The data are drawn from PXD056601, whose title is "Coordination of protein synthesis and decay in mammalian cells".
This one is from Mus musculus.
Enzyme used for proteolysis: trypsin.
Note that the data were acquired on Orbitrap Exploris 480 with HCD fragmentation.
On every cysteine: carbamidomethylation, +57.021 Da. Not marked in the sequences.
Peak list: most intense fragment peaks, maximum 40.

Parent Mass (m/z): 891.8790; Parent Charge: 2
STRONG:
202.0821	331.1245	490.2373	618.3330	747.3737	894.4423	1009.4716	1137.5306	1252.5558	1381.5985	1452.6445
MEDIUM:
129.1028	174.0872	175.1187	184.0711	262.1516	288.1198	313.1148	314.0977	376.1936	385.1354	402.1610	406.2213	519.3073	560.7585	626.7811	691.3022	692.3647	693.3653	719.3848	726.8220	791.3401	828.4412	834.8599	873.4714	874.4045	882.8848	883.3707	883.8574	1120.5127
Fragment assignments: y1 (175.12) | y2 (262.15) | y3 (376.19) | y4 (490.24) | y5 (618.33) | y6 (747.37) | y7 (894.44) | y8 (1009.47) | y9 (1137.53) | y10 (1252.56) | y10++ (626.78) | y11 (1381.60) | y11++ (691.30) | y12 (1452.64) | y12++ (726.82) | y13++ (791.34) | y14++ (834.86) | b2 (202.08) | b3 (331.12) | b4 (402.16) | y9-NH3++ (560.76) | b2-H2O (184.07) | b3-H2O (313.11) | b3-NH3 (314.10) | b4-NH3 (385.14) | a2 (174.09) | prec-NH3++ (883.37) | int SEA (288.12)
Assignment: NSEAEDQDFEKNNSR - 0.99
Mods: none; Molecular formula: C70H107N23O32; Calculated mass: 1781.7452 Da; Precursor error: -1.0 ppm; Bond coverage: 14 of 14; Protein match: Elongin-A (Eloa, Q8CB77); Neutral mass: 1781.743 Da; Residues whose order the peaks leave open: none